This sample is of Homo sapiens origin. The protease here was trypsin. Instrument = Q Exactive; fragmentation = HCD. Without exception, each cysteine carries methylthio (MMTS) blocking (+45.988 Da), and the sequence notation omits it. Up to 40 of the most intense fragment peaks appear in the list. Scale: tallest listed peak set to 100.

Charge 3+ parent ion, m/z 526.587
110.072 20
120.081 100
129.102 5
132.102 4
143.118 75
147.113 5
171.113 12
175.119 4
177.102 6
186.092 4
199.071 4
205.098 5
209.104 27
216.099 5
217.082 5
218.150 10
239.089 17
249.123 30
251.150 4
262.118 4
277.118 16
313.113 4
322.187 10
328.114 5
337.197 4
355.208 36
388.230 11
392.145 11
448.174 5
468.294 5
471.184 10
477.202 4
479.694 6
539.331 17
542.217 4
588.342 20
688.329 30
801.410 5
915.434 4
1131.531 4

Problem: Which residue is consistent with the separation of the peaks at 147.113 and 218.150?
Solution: The residue mass of alanine (A) is 71.037, which matches the gap of 71.037.

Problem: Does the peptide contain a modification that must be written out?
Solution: No, none to report.

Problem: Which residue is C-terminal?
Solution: K (lysine).

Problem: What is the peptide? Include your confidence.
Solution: GLFEDTNLCAIHAK [99%]

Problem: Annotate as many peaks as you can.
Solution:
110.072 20 imm(H)
120.081 100 imm(F)
129.102 5 y1-H2O
132.102 4 none
143.118 75 a2
147.113 5 y1
171.113 12 b2
175.119 4 none
177.102 6 none
186.092 4 none
199.071 4 int DT-H2O
205.098 5 none
209.104 27 int HA
216.099 5 int TN
217.082 5 int DT
218.150 10 y2
239.089 17 none
249.123 30 int FE-CO
251.150 4 int IH
262.118 4 none
277.118 16 int FE
313.113 4 none
322.187 10 int AIH
328.114 5 none
337.197 4 y3-H2O
355.208 36 y3
388.230 11 none
392.145 11 int FED
448.174 5 none
468.294 5 y4
471.184 10 int CAIH
477.202 4 none
479.694 6 none
539.331 17 y5
542.217 4 none
588.342 20 none
688.329 30 y6
801.410 5 y7
915.434 4 none
1131.531 4 y10